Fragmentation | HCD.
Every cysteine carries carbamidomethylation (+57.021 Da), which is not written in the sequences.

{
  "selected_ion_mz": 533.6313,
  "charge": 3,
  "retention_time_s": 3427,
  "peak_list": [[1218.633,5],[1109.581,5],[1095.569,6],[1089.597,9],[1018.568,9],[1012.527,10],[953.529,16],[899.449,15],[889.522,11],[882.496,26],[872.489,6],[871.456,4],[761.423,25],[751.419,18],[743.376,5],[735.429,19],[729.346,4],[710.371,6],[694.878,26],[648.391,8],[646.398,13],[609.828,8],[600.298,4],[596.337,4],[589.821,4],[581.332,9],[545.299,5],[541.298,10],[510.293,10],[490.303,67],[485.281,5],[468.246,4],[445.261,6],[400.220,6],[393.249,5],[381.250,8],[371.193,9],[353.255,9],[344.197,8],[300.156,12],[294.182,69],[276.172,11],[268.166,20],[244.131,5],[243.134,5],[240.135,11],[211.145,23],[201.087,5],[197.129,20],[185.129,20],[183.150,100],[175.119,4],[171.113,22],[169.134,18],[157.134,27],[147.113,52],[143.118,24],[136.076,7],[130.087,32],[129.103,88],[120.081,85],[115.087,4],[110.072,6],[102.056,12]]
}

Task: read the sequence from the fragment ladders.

The 3+ precursor ion, m/z 533.6313, has neutral mass 1597.872 Da.

From the C-terminus, the y series, with water plus one proton (19.018) as its origin:
y1 147.113: +128.095 = K
y2 294.182: +147.069 = F
y3 393.249: +99.067 = V
y4 490.303: +97.054 = P
y(n) 646.398: +156.095 = a gap (could be R, or G + V, in either order)
y(n) 761.423: +115.025 = D
y(n) 889.522: +128.099 = K
y(n) 1018.568: +129.046 = E
y(n) 1089.597: +71.029 = A
y(n) 1218.633: +129.036 = E
From the final y ion to the whole peptide (MH+): 380.25 = an open gap

b ions, from the N-terminus, starting at a proton (1.007):
b2 211.145: +210.138 = a gap (could be L/I + P, in either order)
b3 268.166: +57.021 = G
b4 381.250: +113.084 = L/I
b5 510.293: +129.043 = E
b6 581.332: +71.039 = A
b7 710.371: +129.039 = E
b(n) 1109.581: +399.210 = an open gap

What the steps support is {210.138}GLEAEKD{156.095}PVFK; they leave the rest open. L is written for L/I.

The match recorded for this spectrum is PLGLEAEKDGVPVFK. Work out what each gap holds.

The gap of 210.138 is PL, calculated 210.137.
The gap of 156.095 is GV, calculated 156.090.
Total: 1597.872 Da calculated, 1597.872 Da from the precursor.

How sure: 0.99
Peak labels:
102.056,imm(E)
120.081,imm(F)
129.103,y1-18
130.087,y1-17
143.118,internal LG-28
147.113,y1
171.113,internal LG
183.150,a2
197.129,y3^2
201.087,internal EA
211.145,b2
243.134,internal LE
244.131,internal KD
268.166,b3
276.172,y2-18
294.182,y2
300.156,internal GLE
344.197,internal PVF
353.255,a4
371.193,internal GLEA
381.250,b4
393.249,y3
400.220,internal KDGV
445.261,y8^2
468.246,b9-18^2
490.303,y4
510.293,b5
545.299,y10^2
581.332,b6
609.828,y11^2
646.398,y6
694.878,y13^2
710.371,b7
751.419,y14^2
761.423,y7
872.489,y8-17
889.522,y8
1018.568,y9
1089.597,y10
1109.581,b11
1218.633,y11